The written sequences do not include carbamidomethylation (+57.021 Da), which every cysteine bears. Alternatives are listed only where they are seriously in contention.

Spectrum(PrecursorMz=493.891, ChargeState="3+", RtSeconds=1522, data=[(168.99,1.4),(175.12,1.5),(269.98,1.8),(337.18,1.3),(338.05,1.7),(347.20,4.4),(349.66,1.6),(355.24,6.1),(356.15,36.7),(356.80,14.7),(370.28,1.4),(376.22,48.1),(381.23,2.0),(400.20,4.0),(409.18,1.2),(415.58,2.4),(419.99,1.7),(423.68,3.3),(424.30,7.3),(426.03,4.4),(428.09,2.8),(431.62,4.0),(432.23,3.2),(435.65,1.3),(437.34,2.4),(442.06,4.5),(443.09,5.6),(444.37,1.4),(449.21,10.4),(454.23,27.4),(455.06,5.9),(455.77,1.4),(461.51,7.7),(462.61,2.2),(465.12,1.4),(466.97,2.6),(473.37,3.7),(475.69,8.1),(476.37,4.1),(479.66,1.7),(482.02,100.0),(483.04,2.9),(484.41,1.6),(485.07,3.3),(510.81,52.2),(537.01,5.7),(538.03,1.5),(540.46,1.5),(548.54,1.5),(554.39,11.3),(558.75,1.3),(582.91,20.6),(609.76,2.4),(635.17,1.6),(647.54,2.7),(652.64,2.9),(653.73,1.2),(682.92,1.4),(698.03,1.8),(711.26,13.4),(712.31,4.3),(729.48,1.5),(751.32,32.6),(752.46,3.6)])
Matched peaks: 376.22 (y6++) | 400.20 (y3+) | 454.23 (y7++) | 510.81 (y8++) | 554.39 (y9++) | 582.91 (y10++) | 647.54 (y11++) | 711.26 (b7-H2O+) | 712.31 (b7-H2O+ isotope) | 751.32 (y6+) | 752.46 (y6+ isotope)
Likeliest peptide: EGEGSLRPSS[Phospho]PQR (probable, 85%); else EGEGSLRPS[Phospho]SPQR (unlikely, 10%)
Elemental formula: C56H95N20O25P; Theoretical neutral mass: 1478.6515 Da; Explained intensity: 42%; Protein's organism: Mus musculus; Measured neutral mass: 1478.651 Da

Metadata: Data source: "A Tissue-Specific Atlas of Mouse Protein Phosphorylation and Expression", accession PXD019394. Organism(s): Mus musculus. Sample details: run type: fraction series; material: testis; extract: phosphopeptides, SCX-IMAC enrichment; fraction: 9. Proteins were cut into peptides with trypsin. Tandem mass spectra were obtained on LTQ Orbitrap by means of CID fragmentation. Fragment tolerance: 0.5 m/z.